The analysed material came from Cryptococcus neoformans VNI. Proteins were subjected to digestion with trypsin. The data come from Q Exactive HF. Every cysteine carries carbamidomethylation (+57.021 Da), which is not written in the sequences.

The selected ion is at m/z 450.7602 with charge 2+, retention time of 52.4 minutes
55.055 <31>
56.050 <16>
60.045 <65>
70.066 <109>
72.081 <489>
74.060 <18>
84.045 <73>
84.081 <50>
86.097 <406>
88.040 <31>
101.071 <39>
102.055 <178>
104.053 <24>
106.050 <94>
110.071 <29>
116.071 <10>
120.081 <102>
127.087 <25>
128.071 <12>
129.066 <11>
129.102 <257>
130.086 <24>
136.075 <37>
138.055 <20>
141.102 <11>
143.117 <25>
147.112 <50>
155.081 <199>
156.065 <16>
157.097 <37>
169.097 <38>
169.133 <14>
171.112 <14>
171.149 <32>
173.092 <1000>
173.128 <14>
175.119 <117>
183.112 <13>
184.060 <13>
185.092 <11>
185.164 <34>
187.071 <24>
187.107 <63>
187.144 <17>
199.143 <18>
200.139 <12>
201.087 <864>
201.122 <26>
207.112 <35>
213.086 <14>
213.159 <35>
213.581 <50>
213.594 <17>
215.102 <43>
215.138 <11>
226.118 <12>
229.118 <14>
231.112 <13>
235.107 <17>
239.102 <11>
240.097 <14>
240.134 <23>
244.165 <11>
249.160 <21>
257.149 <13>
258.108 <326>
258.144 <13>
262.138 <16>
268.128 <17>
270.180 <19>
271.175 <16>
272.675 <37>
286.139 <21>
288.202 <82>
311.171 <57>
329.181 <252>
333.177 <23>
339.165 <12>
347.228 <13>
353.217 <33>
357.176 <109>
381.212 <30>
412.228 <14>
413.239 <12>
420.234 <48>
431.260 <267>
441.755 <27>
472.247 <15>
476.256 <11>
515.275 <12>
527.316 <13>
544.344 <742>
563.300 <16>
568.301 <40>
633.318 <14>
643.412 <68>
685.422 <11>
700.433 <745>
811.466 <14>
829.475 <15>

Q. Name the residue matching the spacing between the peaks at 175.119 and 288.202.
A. The residue mass of leucine or isoleucine (L/I) is 113.084, which matches the gap of 113.083.

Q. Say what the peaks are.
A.
| m/z | ion |
|---|---|
| 72.08 | V immonium |
| 84.05 | E-H2O immonium |
| 86.10 | L/I immonium |
| 102.06 | E immonium |
| 129.10 | GV-CO internal |
| 157.10 | GV internal |
| 173.09 | a2 |
| 175.12 | y1 |
| 185.16 | VI-CO internal |
| 187.07 | EG internal |
| 201.09 | b2 |
| 213.16 | VI internal |
| 240.10 | b3-H2O |
| 257.15 | IE[Methyl] internal |
| 258.11 | b3 |
| 268.13 | EGV-H2O internal |
| 270.18 | GVI internal |
| 271.18 | y2-NH3 |
| 272.68 | y4 2+ |
| 286.14 | EGV internal |
| 288.20 | y2 |
| 329.18 | a4 |
| 339.17 | b4-H2O |
| 357.18 | b4 |
| 413.24 | GVIE[Methyl] internal |
| 431.26 | y3 |
| 441.76 | prec-H2O 2+ |
| 527.32 | y4-NH3 |
| 544.34 | y4 |
| 643.41 | y5 |
| 700.43 | y6 |
| 811.47 | y7-H2O |
| 829.48 | y7 |

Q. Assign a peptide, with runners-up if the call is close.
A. AEGVIE[Methyl]IR
Certainty: fairly confident
Other contenders: n/a